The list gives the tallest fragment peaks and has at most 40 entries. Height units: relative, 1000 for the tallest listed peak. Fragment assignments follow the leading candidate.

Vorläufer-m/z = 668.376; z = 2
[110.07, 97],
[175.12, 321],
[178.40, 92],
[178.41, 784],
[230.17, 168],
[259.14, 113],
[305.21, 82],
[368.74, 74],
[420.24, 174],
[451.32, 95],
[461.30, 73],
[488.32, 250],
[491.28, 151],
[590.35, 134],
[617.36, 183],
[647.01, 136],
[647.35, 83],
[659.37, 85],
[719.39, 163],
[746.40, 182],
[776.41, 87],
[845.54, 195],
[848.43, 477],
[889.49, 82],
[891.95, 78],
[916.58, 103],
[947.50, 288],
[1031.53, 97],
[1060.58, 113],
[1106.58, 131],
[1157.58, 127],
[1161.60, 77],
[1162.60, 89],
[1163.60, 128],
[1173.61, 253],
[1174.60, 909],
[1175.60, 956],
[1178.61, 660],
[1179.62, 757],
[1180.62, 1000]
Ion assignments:
y1 +R: 175.12
y4 +VLT: 488.32
y5 +E: 617.36
y6 +E: 746.40
b2 +(tmtpro)-GV: 461.30
b3 +E: 590.35
b4 +E: 719.39
b5 +E: 848.43
b6 +V: 947.50
b7 +L: 1060.58
y2-NH3: 259.14
precursor-H2O++: 659.37
whole tag: 305.21
Best candidate: (tmtpro)-GVEEEVLTR (0.99)
Mods: a TMTpro tag on the N-terminus
Chemical formula: C51[13C]7H99N13[15N]2O20
Explained intensity: 25%
Bonds covered: 7 of 8
Neutral mass: 1334.737 Da
Stretches of unproven order: G1-V2

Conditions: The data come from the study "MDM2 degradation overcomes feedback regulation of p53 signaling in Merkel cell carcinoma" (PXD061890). Sample from Homo sapiens. Digested with trypsin. Note that the data were acquired on Orbitrap Fusion Lumos with HCD fragmentation.